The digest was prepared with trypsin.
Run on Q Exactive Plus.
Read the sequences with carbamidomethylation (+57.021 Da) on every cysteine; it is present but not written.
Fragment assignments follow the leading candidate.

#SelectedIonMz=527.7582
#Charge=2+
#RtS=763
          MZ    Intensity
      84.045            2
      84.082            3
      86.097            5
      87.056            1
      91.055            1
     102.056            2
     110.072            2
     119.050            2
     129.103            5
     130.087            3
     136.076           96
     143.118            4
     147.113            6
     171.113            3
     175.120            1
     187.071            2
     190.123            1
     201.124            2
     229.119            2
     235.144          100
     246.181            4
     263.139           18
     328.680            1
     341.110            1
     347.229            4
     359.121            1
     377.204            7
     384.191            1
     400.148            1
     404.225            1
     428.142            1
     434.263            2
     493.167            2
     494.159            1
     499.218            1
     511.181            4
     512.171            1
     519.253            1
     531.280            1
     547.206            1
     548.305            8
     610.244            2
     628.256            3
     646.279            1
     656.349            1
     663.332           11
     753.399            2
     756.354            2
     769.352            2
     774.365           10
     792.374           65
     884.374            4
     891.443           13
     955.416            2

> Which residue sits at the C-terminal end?
Lysine, written K.

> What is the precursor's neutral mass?
By the relation M = (m/z − 1.00728) × 2, M is 1053.502 Da.

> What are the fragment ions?
235.14: a2 | 136.08: imm(Y) | 792.37: y7 | 263.14: b2 | 891.44: y8 | 663.33: y6 | 774.37: y7-H2O | 548.31: y5 | 147.11: y1 | 129.10: y1-H2O | 347.23: y3 | 246.18: y2 | 84.08: imm(K-NH3) | 130.09: y1-NH3 | 434.26: y4 | 229.12: internal VE | 201.12: internal TV | 102.06: imm(E) | 84.05: imm(E-H2O) | 341.11: internal EDN-H2O | 87.06: imm(N) | 531.28: y5-NH3 | 359.12: internal EDN

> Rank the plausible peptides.
YVEDNSTVK
ID confidence: secure

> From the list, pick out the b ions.
b2.

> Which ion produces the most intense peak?
That's a2 at m/z 235.144, in other words the first 2 residues (YV), charge 1+, minus CO.

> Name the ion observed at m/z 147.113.
m/z 147.113 represents y1, namely the last residue (K), charge 1+.